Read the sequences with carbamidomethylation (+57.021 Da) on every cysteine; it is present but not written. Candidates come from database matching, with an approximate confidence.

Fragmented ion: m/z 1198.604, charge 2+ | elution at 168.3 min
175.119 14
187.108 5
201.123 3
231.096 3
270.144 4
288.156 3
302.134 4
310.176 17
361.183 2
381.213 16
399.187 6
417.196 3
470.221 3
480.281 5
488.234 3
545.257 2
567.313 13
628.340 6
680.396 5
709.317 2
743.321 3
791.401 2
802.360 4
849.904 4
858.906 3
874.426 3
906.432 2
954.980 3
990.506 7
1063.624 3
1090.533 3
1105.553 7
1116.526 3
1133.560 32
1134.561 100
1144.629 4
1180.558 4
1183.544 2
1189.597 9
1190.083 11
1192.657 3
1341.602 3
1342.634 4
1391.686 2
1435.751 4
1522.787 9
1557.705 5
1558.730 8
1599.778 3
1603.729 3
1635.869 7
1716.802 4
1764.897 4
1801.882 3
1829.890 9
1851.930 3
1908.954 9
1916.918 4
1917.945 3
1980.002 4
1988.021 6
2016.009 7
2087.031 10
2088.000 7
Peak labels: 310.176 y2 +YK | 381.213 y3 +A | 480.281 y4 +V | 567.313 y5 +S | 680.396 y6 +L | 1063.624 y9 +RNL | 1192.657 y10 +E | 1435.751 y12 +NE | 1522.787 y13 +S | 1635.869 y14 +L | 1764.897 y15 +E | 1851.930 y16 +S | 1908.954 y17 +G | 954.980 y17(2+) | 1980.002 y18 +A | 990.506 y18(2+) | 1105.553 y20(2+) +TE | 187.108 b2 +SV | 288.156 b3 +T | 417.196 b4 +E | 488.234 b5 +A | 545.257 b6 +G | 874.426 b9 +SEL | 1603.729 b15 | 802.360 b15(2+) | 1716.802 b16 +L | 858.906 b16(2+) | 1829.890 b17 +L | 1916.918 b18 +S | 2016.009 b19 +V | 2087.031 b20 +A | 270.144 b3-H2O | 399.187 b4-H2O | 470.221 b5-H2O | 743.321 b8-H2O | 849.904 b16-H2O(2+) | 906.432 b17-H2O(2+) | 1801.882 a17 | 1189.597 precursor-H2O(2+) | 1190.083 precursor-NH3(2+) | 201.123 int VT | 231.096 int TE | 302.134 int TEA
Top hit: SVTEAGSELSNEERNLLSVAYK
Conf.: 99%
Also possible: n/a
Calculated mass: 2395.1867 Da
Intensity explained: 52%
Bond coverage: 17 of 21
Species: Danio rerio
Measured neutral mass: 2395.193 Da
Order not shown by the fragments: S1-V2, N11-E12, R14-N15, Y21-K22

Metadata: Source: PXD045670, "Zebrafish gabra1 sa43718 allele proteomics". Sample from Danio rerio. The sample: material: whole brain homogenate. The digest was prepared with trypsin. The mass spectrometer used for acquisition was Q Exactive.